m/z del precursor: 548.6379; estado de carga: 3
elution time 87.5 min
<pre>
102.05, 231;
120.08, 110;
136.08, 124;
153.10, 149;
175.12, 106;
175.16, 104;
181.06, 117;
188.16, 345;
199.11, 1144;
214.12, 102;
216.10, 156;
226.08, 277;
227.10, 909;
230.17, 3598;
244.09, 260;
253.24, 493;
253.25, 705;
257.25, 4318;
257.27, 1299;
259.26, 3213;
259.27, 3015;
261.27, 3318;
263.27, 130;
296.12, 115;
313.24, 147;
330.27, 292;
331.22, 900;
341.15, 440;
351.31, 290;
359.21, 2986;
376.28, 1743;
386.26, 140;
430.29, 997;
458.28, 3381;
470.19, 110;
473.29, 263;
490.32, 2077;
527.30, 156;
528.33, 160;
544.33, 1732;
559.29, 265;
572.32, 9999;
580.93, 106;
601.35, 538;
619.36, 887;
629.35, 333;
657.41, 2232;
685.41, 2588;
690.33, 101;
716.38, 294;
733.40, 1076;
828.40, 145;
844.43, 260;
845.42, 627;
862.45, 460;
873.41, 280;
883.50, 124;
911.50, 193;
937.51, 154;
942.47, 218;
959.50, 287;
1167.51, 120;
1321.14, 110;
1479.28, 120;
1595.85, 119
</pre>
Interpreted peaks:
376.28	y1
490.32	y2
619.36	y3
733.40	y4
862.45	y5
959.50	y6
359.21	b1
458.28	b2
572.32	b3
685.41	b4
911.50	b6
473.29	y2-NH3
601.35	y3-H2O
716.38	y4-NH3
844.43	y5-H2O
845.42	y5-NH3
942.47	y6-NH3
331.22	a1
430.29	a2
544.33	a3
657.41	a4
883.50	a6
199.11	internal-PE-CO
214.12	internal-VN
216.10	internal-EN-CO
226.08	internal-EN-H2O
227.10	internal-PE
244.09	internal-EN
341.15	internal-PEN
470.19	internal-PENE
102.05	imm(E)
230.17	intact tag
Assignment: [TMT6plex]-EVNLPENENK[TMT6plex]
Match confidence: secure, 99%
Elemental formula: C65[13C]8H120N16[15N]2O24; Monoisotopic mass: 1642.8932 Da; Precursor mass error: -0.8 ppm; Matched intensity: 67%; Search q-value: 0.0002; Residues whose order the peaks leave open: none

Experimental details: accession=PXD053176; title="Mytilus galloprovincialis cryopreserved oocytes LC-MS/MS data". Species: Mytilus galloprovincialis. Cleavage enzyme: trypsin. Instrument of acquisition: LTQ Orbitrap Elite.